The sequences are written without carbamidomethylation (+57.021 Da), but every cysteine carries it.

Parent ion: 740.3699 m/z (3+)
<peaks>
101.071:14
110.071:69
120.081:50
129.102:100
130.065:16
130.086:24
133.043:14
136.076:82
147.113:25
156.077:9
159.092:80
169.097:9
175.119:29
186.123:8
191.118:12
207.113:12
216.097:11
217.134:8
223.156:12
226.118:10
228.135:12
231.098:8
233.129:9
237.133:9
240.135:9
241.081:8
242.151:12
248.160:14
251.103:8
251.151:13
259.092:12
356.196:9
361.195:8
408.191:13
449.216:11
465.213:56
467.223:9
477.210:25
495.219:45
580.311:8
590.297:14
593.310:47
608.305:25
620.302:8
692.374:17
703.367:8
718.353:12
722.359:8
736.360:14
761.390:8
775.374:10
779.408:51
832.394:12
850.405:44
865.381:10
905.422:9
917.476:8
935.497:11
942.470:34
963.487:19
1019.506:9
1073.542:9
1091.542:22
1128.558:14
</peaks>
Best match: EEVHIQGGIQWYSVKGCTK
Confidence: 0.99
Other candidates: n/a
Modifications: only the fixed ones
Formula: C98H151N27O30S
Monoisotopic mass: 2218.0841 Da
Error: +1.7 ppm
Share of listed intensity explained: 80%
Neutral mass: 2218.088 Da
Order not fixed by the main ion series: V3-H4
Ion assignments: imm. Q = 101.071; imm. H = 110.071; y1-H2O = 129.102; y1-NH3 = 130.086; imm. C(cam) = 133.043; imm. Y = 136.076; y1 = 147.113; imm. W = 159.092; int KG = 186.123; int HI-CO = 223.156; int GGI = 228.135; a2 = 231.098; int VH = 237.133; b2-H2O = 241.081; int IQ = 242.151; y2 = 248.160; int YS = 251.103; int HI = 251.151; b2 = 259.092; y3 = 408.191; y4 = 465.213; a4 = 467.223; b4-H2O = 477.210; b4 = 495.219; a5 = 580.311; b5-H2O = 590.297; y5 = 593.310; b5 = 608.305; y10-NH3^2+ = 620.302; y6 = 692.374; b6-H2O = 718.353; b6 = 736.360; y7-H2O = 761.390; b7-H2O = 775.374; y7 = 779.408; b8-H2O = 832.394; b8 = 850.405; a9 = 935.497; y8 = 942.470; b9 = 963.487; b10-H2O = 1073.542; b10 = 1091.542; y9 = 1128.558

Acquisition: Sample details: run type: standard. Precursors were fragmented using HCD. Source: synthetic peptides.